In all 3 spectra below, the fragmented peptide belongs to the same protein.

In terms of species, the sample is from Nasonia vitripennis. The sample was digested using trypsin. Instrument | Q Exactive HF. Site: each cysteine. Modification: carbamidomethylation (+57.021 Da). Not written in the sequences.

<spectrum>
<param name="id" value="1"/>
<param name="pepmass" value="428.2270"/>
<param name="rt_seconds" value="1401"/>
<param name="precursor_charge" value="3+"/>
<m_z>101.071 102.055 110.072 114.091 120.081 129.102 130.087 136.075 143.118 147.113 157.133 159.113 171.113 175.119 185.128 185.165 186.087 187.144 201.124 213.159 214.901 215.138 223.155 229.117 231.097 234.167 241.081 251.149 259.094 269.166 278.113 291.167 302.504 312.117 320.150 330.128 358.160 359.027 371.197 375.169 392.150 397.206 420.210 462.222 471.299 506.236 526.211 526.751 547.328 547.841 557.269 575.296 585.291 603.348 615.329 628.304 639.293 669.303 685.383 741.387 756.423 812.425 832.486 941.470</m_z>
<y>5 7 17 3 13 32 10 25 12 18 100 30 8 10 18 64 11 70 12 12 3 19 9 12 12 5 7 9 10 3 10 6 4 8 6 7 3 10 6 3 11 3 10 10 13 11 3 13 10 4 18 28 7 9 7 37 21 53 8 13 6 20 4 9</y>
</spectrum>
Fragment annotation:
imm. E	102.055
imm. H	110.072
y_1-18	129.102
y_1-17	130.087
y_1	147.113
a_2	185.165
b_2	213.159
y_3	291.167
int EEA-18	312.117
int EEA	330.128
int VEE	358.160
y_7^2	371.197
y_4	420.210
y_10-18^2	526.751
y_5	557.269
y_11^2	585.291
y_6	628.304
y_7	741.387
y_8	812.425
y_9	941.470
Top hit: IVEEAIAHEGSK
Match confidence: 99%

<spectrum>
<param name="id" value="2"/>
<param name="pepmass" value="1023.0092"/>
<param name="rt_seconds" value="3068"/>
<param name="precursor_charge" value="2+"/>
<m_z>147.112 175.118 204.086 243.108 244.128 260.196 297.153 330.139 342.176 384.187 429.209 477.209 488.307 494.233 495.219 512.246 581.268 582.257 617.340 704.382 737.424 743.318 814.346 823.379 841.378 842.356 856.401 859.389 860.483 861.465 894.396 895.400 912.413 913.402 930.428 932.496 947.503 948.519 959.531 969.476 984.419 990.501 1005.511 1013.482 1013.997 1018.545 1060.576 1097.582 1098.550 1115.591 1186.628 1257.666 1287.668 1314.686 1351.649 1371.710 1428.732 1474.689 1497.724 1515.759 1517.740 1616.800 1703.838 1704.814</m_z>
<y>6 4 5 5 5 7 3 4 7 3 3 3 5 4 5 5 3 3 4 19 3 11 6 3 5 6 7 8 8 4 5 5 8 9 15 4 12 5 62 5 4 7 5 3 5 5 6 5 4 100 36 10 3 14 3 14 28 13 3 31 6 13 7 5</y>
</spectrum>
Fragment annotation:
y_1	147.112
int GAN	243.108
int SGV	244.128
y_2	260.196
int GAAP	297.153
int GANS	330.139
b_4	342.176
b_5	429.209
y_4	488.307
b_6-18	512.246
y_6	704.382
b_11-18	841.378
b_11-17	842.356
b_11	859.389
b_12-18	912.413
b_12-17	913.402
b_12	930.428
y_9	947.503
precursor-18^2	1013.997
y_10	1018.545
y_11-18	1097.582
y_11	1115.591
y_12	1186.628
y_13	1257.666
y_14	1314.686
y_15	1371.710
y_16	1428.732
y_17	1515.759
y_18	1616.800
y_19	1703.838
Top hit: VGANSTSGGGAAPASGVSEDILK
Match confidence: 99%

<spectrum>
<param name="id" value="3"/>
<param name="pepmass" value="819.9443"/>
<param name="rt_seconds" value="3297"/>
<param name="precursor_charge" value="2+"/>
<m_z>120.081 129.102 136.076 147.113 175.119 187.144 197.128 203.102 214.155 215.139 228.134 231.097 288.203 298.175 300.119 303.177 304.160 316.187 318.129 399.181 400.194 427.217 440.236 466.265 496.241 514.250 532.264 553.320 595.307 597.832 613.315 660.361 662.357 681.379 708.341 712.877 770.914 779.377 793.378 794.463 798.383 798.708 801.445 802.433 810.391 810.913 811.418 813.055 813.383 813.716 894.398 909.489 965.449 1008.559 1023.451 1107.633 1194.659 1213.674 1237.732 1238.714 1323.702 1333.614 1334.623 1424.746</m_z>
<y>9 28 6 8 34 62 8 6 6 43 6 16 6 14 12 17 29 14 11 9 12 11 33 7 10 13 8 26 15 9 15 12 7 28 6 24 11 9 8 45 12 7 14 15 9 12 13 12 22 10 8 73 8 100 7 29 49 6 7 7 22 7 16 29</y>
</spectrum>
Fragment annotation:
y_1	175.119
a_2	187.144
b_2-18	197.128
int TE-28	203.102
b_2	215.139
int TE	231.097
b_3-18	298.175
int TES-18	300.119
y_2	303.177
b_3	316.187
int TES	318.129
b_4-18	427.217
y_3	440.236
b_5-18	514.250
b_5	532.264
y_4	553.320
y_10^2	597.832
b_6-18	613.315
y_11^2	662.357
y_5	681.379
y_12^2	712.877
y_6	794.463
y_7	909.489
y_8	1008.559
y_9	1107.633
y_10	1194.659
y_11	1323.702
y_12	1424.746
Top hit: TLTESVVDLQLHQR
Match confidence: 99%

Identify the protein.
Coronin (100121211, A0A7M7QSN5).

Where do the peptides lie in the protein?
TLTESVVDLQLHQR (119-132), IVEEAIAHEGSK (208-219), VGANSTSGGGAAPASGVSEDILK (418-440).

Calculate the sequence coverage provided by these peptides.
Coverage = 49/494 residues = 10%.